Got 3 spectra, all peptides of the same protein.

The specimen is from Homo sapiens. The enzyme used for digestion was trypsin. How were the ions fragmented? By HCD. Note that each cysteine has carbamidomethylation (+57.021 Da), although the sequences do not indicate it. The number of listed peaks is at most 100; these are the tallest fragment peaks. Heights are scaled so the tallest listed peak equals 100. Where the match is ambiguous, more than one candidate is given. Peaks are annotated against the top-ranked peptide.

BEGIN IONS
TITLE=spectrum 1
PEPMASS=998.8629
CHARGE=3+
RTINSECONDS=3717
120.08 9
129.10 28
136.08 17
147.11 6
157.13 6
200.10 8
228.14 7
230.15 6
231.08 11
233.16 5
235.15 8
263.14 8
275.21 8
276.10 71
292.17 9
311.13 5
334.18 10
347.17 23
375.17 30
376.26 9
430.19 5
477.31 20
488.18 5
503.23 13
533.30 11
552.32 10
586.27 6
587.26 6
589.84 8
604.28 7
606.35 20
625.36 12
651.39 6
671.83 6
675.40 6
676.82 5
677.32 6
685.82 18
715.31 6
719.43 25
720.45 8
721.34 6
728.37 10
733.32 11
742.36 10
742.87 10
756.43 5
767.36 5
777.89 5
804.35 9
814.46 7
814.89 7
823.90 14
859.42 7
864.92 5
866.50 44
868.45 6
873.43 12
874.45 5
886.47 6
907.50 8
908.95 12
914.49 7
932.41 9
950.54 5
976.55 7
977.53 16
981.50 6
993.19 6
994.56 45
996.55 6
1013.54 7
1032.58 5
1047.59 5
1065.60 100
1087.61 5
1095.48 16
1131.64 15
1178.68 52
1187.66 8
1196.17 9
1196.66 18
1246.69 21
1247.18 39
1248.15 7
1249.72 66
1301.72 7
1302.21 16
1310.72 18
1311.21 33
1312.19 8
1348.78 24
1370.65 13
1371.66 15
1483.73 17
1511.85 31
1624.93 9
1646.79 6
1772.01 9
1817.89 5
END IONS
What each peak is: 1065.60 (y9), 276.10 (b3), 1249.72 (y11), 1178.68 (y10), 994.56 (y8), 866.50 (y7), 1247.18 (y21^2+i), 1311.21 (y22^2+i), 1511.85 (y13), 375.17 (b4), 129.10 (y1-18), 719.43 (y6), 1348.78 (y12), 347.17 (a4), 1246.69 (y21^2), 477.31 (y4), 606.35 (y5), 1196.66 (y20^2+i), 685.82 (b12^2), 1310.72 (y22^2), 136.08 (imm(Y)), 1483.73 (b13), 977.53 (y8-17), 1302.21 (y22-17^2), 1095.48 (b10), 1131.64 (y19^2), 1371.66 (b12+i), 823.90 (b14^2), 503.23 (b5), 1370.65 (b12), 908.95 (b16^2), 873.43 (b15^2), 625.36 (y11^2), 533.30 (y9^2), 733.32 (b7), 742.87 (b13^2+i), 552.32 (internal YKFI), 742.36 (b13^2), 334.18 (internal YVA), 1196.17 (y20^2), 932.41 (b9), 1772.01 (y15), 804.35 (b8), 1624.93 (y14), 292.17 (internal YK), 120.08 (imm(F)), 376.26 (y3), 275.21 (y2), 235.15 (internal YV-28), 263.14 (internal YV), 589.84 (y10^2), 200.10 (internal AQ), 228.14 (internal VQ), 976.55 (y8-18), 814.89 (b14-18^2), 604.28 (b6), 147.11 (y1), 993.19 (p-17^3), 1646.79 (b14), 230.15 (y4-18^2), 677.32 (b12-17^2), 587.26 (b6-17), 715.31 (b7-18), 586.27 (b6-18), 1087.61 (y18-17^2), 676.82 (b12-18^2), 950.54 (y16^2), 1047.59 (y9-18), 864.92 (b15-17^2), 430.19 (internal QTEA), 756.43 (y13^2)
Top hit: SGMVQTEAQYKFIYVAIAQFIETTKK
Estimated confidence: 99%
Alternative assignments: none found

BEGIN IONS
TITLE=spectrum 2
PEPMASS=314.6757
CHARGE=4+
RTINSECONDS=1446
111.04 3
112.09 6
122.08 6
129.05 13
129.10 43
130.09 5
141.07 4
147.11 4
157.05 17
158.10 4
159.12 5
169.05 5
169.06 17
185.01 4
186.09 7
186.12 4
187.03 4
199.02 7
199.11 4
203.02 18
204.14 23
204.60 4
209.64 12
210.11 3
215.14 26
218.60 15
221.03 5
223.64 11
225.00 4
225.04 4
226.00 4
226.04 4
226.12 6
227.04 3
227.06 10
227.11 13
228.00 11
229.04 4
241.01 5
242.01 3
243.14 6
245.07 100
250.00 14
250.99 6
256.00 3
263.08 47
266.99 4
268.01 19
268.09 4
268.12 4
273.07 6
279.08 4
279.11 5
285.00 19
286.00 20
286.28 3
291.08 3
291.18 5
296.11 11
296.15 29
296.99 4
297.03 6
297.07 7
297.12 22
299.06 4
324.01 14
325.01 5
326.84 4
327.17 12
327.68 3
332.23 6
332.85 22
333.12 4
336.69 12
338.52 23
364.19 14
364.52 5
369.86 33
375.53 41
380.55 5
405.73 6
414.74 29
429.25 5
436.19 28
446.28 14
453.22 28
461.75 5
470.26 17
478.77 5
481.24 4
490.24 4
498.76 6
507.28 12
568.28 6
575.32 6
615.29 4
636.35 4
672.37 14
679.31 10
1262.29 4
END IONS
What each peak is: 129.10 (y1-18), 414.74 (y7^2), 215.14 (a2), 204.14 (y2), 338.52 (y9^3), 470.26 (y8-17^2), 446.28 (y4), 672.37 (y6), 336.69 (y6^2), 507.28 (y9^2), 223.64 (y4^2), 575.32 (y5), 405.73 (y7-18^2), 332.23 (y3), 112.09 (imm(R-17)), 243.14 (b2), 130.09 (y1-17), 478.77 (y8^2), 429.25 (y4-17), 186.12 (y2-18), 147.11 (y1), 158.10 (y3-17^2), 327.68 (y6-18^2)
Top hit: LEGQRPENKGK
Estimated confidence: 99%
Alternative assignments: none found

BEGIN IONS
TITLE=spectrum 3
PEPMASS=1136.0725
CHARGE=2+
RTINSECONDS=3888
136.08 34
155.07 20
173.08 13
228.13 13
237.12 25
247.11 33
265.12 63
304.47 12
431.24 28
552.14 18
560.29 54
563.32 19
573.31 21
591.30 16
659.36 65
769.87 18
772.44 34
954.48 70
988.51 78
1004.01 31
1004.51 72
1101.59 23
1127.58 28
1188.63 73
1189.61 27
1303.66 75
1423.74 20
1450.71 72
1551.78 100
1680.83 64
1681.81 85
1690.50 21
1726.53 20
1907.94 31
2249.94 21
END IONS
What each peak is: 1551.78 (y13), 988.51 (y8), 1303.66 (y11), 1188.63 (y10), 1450.71 (y12), 1004.51 (y18^2+i), 954.48 (y17^2), 659.36 (y5), 1680.83 (y14), 265.12 (b2), 560.29 (y4), 136.08 (imm(Y)), 772.44 (y6), 247.11 (b2-18), 1907.94 (y17), 1004.01 (y18^2), 431.24 (y3), 237.12 (a2), 1101.59 (y9), 573.31 (b6-18), 228.13 (internal GGL)
Top hit: YTVGGLETFDSLTDLVEHFK
Estimated confidence: 99%
Alternative assignments: none found

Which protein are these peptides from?
Tyrosine-protein phosphatase non-receptor type 6 (PTPN6, P29350).

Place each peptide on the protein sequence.
YTVGGLETFDSLTDLVEHFK (176-195), LEGQRPENKGK (263-273), SGMVQTEAQYKFIYVAIAQFIETTKK (496-521).

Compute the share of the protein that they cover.
10% of the protein: 57 of 595 residues.